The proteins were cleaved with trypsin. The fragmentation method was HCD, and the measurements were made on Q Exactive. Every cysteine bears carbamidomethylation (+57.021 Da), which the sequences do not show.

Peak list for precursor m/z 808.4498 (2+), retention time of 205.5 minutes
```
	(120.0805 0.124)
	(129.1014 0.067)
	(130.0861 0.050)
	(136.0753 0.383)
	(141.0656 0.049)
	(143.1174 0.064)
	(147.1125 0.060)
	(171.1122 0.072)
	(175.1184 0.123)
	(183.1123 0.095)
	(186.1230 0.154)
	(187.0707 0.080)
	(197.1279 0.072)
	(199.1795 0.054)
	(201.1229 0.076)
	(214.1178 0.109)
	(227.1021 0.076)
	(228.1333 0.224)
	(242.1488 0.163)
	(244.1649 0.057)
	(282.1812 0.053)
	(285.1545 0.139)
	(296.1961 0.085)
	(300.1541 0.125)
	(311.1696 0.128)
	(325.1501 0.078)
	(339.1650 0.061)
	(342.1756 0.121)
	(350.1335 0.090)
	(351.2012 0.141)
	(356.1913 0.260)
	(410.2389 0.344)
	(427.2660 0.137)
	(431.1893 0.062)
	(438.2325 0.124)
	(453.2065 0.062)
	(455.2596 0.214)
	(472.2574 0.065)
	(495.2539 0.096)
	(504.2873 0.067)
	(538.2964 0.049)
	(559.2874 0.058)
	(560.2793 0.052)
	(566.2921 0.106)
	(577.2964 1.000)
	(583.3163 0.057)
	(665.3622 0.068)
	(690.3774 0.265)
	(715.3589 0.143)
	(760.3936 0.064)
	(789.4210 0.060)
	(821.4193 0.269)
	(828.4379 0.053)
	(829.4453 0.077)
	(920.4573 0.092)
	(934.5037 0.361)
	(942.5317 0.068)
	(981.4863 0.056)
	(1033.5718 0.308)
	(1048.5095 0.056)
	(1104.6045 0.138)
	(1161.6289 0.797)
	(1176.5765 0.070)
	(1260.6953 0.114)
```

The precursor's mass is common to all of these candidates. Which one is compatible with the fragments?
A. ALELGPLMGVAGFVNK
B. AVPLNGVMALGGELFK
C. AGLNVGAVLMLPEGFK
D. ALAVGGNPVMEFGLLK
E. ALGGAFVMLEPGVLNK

Choose C, AGLNVGAVLMLPEGFK.

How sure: 99%
Peak assignments: 147.1125 y1 | 351.2012 y3 | 577.2964 y5 | 690.3774 y6 | 821.4193 y7 | 934.5037 y8 | 1033.5718 y9 | 1104.6045 y10 | 1161.6289 y11 | 1260.6953 y12 | 242.1488 b3 | 356.1913 b4 | 455.2596 b5 | 583.3163 b7 | 129.1014 y1-H2O | 130.0861 y1-NH3 | 559.2874 y5-H2O | 339.1650 b4-NH3 | 438.2325 b5-NH3 | 495.2539 b6-NH3 | 566.2921 b7-NH3 | 665.3622 b8-NH3 | 427.2660 a5 | 143.1174 GL-CO internal | 171.1122 GL internal | 186.1230 NV-CO internal | 214.1178 NV internal | 227.1021 PE internal | 228.1333 LN internal | 285.1545 GLN internal | 342.1756 NVGA internal | 431.1893 PEGF internal | 120.0805 F immonium
Likely co-fragmented peptide: GEYLSASQLDALQQMVADSNKR, 3+, precursor 808.73. Ions: 175.1184 y1 | 187.0707 b2 | 350.1335 b3 | 504.2873 y4 | 789.4210 y7 | 920.4573 y8 | 1048.5095 y9 | 1176.5765 y10